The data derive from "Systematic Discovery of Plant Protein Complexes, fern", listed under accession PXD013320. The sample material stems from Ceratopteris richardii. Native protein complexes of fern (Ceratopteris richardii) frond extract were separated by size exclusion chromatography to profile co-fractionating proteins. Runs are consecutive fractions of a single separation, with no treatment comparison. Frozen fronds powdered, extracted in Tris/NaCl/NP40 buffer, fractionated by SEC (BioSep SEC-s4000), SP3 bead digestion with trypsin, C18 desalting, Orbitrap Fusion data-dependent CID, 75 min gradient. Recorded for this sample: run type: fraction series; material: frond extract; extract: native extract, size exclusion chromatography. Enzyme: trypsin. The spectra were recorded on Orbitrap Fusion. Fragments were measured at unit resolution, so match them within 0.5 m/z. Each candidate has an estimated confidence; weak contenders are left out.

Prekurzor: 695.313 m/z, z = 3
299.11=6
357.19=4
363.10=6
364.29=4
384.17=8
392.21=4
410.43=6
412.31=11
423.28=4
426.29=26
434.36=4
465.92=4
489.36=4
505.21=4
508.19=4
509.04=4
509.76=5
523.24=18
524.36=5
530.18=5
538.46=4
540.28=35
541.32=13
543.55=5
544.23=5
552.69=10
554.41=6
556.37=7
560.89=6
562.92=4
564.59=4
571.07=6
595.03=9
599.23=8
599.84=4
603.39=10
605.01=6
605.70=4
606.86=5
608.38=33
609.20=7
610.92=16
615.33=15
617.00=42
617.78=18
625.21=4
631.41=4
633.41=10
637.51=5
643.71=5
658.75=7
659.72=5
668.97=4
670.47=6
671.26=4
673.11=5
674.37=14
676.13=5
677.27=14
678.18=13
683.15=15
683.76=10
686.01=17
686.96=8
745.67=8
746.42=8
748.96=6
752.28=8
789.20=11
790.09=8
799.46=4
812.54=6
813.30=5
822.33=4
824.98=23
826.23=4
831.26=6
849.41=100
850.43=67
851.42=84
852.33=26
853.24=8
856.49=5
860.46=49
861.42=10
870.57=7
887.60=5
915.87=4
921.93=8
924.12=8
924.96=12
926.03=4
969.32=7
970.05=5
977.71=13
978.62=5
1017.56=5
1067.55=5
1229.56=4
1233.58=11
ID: KVEEALEAM[Oxidation]SEPEAMEM[Oxidation]K - 90%; alternatively KVEEALEAM[Oxidation]SEPEAM[Oxidation]EMK - 10%
Same sequence; the site is what is uncertain.
PTMs: oxidation on M9 and oxidation on M17; Molecular formula: C85H142N20O34S3; Share of listed intensity explained: 25%; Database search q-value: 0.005; Source protein: glycine--tRNA ligase (KP509_20G009400, A0A8T2SFW8); Location: 471-488; Species: Ceratopteris richardii; Precursor neutral mass: 2082.917 Da; Order not shown by the fragments: K1-E3, E4-L6, P12-E13, A14-M15, E16-K18
Fragment matches, taking the likeliest candidate: 423.28 = y3; 625.21 = y5; 851.42 = y7; 426.29 = y7(2+); 1067.55 = y9; 357.19 = b3; 670.47 = b6; 799.46 = b7; 870.57 = b8; 1017.56 = b9; 552.69 = b10(2+); 1233.58 = b11; 617.00 = b11(2+); 540.28 = b5-NH3; 541.32 = b5-NH3 M+1; 852.33 = y7 M+1